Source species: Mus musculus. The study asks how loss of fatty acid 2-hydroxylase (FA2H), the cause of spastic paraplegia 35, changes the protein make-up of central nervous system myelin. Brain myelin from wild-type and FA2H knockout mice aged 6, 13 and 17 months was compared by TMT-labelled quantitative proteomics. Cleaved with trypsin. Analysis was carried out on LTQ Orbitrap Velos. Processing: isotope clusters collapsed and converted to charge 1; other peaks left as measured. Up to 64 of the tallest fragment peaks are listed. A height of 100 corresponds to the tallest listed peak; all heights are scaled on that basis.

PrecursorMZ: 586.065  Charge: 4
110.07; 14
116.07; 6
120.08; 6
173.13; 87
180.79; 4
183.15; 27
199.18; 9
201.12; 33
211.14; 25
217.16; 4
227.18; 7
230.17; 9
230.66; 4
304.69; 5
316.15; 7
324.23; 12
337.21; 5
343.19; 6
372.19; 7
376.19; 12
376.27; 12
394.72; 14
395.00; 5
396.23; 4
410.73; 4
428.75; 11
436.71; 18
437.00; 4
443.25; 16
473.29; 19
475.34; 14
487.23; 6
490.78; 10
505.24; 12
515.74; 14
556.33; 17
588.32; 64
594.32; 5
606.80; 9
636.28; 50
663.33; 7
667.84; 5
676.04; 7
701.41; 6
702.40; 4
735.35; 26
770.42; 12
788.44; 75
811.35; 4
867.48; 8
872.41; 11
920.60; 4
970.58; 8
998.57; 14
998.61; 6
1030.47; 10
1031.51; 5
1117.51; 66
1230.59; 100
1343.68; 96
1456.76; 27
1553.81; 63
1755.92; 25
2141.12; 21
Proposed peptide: SLDK(tmt)DPLLLSGTHVMEGSGR
Match probability: 99%
Modifications: a TMT 6/10/11-plex tag on K4
Chemical formula: C97[13C]4H170N27[15N]O33S
Bonds covered: 15 of 19
Taxon: Mus musculus
Measured neutral mass: 2340.231 Da
Peak labels: 110.07 Imm-H | 173.13 a_2 | 183.15 PL-CO internal | 199.18 LL-CO internal | 201.12 b_2 | 211.14 PL internal | 227.18 LL internal | 230.17 cleaved tag | 316.15 b_3 | 324.23 PLL internal | 337.21 b_4 2+ | 376.19 y_4 | 394.72 b_5 2+ | 436.71 y_8 2+ | 443.25 b_6 2+ | 473.29 DK(tmt) internal | 487.23 y_9 2+ | 490.78 b_7-H2O 2+ | 505.24 y_5 | 515.74 y_10 2+ | 556.33 b_8 2+ | 588.32 DK(tmt)D internal | 606.80 y_12-H2O 2+ | 636.28 y_6 | 663.33 y_13-H2O 2+ | 676.04 y_17 3+ | 701.41 LDK(tmt)D internal | 735.35 y_7 | 770.42 b_5-H2O | 788.44 b_5 | 867.48 b_6-H2O | 872.41 y_8 | 970.58 a_7 | 998.57 b_7 | 1030.47 y_10 | 1117.51 y_11 | 1230.59 y_12 | 1343.68 y_13 | 1456.76 y_14 | 1553.81 y_15 | 2141.12 y_18